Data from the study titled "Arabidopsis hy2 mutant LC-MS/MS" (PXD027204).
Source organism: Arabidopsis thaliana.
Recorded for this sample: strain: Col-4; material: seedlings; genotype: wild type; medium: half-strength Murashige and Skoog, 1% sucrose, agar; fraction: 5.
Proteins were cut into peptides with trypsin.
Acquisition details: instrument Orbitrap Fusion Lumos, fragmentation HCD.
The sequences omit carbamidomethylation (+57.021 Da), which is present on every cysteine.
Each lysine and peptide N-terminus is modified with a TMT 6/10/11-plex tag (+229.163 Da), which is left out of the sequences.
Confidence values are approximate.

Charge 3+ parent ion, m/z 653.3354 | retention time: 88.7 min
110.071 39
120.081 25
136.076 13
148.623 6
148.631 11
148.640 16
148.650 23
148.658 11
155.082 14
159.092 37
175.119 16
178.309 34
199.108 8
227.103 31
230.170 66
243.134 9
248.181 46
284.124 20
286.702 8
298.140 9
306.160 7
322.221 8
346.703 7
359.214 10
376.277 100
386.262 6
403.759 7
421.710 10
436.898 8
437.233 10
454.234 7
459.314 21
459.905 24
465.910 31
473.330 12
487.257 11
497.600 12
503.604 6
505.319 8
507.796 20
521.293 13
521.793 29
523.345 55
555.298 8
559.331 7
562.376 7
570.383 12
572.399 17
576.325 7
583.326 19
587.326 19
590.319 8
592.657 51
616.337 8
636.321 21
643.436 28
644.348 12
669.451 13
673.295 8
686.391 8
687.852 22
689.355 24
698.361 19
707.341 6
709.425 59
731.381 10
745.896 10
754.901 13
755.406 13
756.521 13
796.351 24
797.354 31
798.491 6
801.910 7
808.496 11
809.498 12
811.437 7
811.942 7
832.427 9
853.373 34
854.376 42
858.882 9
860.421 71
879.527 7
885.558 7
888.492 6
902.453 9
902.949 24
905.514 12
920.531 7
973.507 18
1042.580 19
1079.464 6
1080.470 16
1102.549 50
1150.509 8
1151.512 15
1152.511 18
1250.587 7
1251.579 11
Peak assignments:
- 376.277: y1 +K
- 523.345: y2 +F
- 709.425: y3 +W
- 808.496: y4 +V
- 879.527: y5 +A
- 521.293: b3 +YGA
- 636.321: b4 +N(+0.98)
- 796.351: b5 +C
- 853.373: b6 +G
- 1079.464: b8 +PE
- 1150.509: b9 +A
- 346.703: y3-NH3(2+)
- 284.124: int GPE
- 298.140: int PEA
- 120.081: immonium F
- 136.076: immonium Y
- 159.092: immonium W
- 230.170: tag ion
Sequence: YGAN(+0.98)CGPEAVWFK
How sure: 99%
Modified residues: deamidation on N4
Formula: C85[13C]8H134N18[15N]2O24S
Calculated monoisotopic mass: 1956.9810 Da
Share of listed intensity explained: 28%
Cleavages seen: 9 of 12
Observed mass: 1956.984 Da
Residues the ladder does not order: Y1-A3, P7-E8